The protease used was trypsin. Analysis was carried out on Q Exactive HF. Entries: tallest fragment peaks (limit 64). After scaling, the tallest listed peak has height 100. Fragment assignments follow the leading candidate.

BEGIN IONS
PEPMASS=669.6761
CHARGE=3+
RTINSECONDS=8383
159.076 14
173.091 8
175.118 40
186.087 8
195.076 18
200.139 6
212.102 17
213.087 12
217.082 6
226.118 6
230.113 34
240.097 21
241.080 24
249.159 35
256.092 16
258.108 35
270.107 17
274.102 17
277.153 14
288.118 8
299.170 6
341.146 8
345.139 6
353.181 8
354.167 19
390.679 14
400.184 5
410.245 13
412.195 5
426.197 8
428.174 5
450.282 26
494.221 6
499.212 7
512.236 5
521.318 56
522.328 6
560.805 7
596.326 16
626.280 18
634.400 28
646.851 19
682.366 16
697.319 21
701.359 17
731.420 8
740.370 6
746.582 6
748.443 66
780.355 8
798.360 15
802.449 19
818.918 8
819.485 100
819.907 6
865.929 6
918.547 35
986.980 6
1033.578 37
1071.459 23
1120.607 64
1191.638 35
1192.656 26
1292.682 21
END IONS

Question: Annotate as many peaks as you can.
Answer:
m/z 159.076: GT internal
m/z 173.091: AT internal
m/z 175.118: y1
m/z 186.087: AN internal
m/z 217.082: TD internal
m/z 230.113: a2
m/z 240.097: b2-H2O
m/z 241.080: b2-NH3
m/z 256.092: GTD-H2O internal
m/z 258.108: b2
m/z 270.107: TDA-H2O internal
m/z 274.102: GTD internal
m/z 288.118: TDA internal
m/z 299.170: ANL internal
m/z 345.139: GTDA internal
m/z 353.181: b3-H2O
m/z 354.167: b3-NH3
m/z 400.184: DVAN internal
m/z 410.245: y7++
m/z 450.282: y3
m/z 512.236: b5-NH3
m/z 521.318: y4
m/z 560.805: y10++
m/z 596.326: y11++
m/z 626.280: b6-H2O
m/z 634.400: y5
m/z 646.851: y12++
m/z 682.366: y13++
m/z 697.319: b7-H2O
m/z 731.420: y6-NH3
m/z 748.443: y6
m/z 798.360: b8-H2O
m/z 802.449: y7-NH3
m/z 818.918: y16++
m/z 819.485: y7
m/z 918.547: y8
m/z 1033.578: y9
m/z 1071.459: b11-H2O
m/z 1120.607: y10
m/z 1191.638: y11
m/z 1292.682: y12

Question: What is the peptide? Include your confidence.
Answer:
1. QELGTDATASDVANLAFKR, high

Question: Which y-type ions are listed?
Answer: y1, y3, y4, y5, y6, y7, y8, y9, y10, y11, y12, y13 and y16.

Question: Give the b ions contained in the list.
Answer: b2.

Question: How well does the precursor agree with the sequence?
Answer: The calculated m/z comes out at 669.6762, for an error of -0.2 ppm.

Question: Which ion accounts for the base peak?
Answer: m/z 819.485 represents y7, namely the last 7 residues (ANLAFKR), charge 1+.